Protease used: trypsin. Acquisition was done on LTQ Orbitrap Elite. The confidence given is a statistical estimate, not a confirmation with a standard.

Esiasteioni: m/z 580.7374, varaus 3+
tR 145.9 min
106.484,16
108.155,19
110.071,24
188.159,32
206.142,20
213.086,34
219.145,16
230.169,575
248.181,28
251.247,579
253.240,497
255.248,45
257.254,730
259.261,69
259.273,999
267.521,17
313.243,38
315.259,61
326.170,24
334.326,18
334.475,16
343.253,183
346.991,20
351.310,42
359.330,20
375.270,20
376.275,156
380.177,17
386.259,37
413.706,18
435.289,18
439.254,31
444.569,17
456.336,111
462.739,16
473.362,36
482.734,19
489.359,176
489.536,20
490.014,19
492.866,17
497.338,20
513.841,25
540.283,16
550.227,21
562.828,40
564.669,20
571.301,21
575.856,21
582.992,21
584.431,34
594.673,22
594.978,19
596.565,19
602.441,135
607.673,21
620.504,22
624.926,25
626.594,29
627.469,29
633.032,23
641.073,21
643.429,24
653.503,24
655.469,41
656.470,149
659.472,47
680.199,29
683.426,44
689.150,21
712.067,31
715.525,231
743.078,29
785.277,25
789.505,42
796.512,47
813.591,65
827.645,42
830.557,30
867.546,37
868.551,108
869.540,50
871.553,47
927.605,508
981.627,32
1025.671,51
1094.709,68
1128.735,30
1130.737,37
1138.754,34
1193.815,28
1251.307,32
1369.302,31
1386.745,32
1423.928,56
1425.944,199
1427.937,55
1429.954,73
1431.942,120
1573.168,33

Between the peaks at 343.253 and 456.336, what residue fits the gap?
Taking the difference yields 113.083, in agreement with leucine or isoleucine (L/I), residue mass 113.084.

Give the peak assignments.
intact tag = 230.169 | a1 = 315.259 | internal PDI = 326.170 | b1 = 343.253 | y1 = 376.275 | internal PDIL = 439.254 | b2 = 456.336 | y2 = 489.359 | y3-H2O = 584.431 | y3 = 602.441 | internal LK[+229.1629]PD = 683.426 | y4 = 715.525 | b3 = 813.591 | y5 = 830.557 | y6 = 927.605 | b5 = 1025.671 | b6 = 1138.754

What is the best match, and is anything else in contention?
[+229.1629]-LLK[+229.1629]PDILIK[+229.1629] (prob. 0.99)

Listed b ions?
b1, b2, b3, b5 and b6.

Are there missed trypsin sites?
Missed cleavages: none.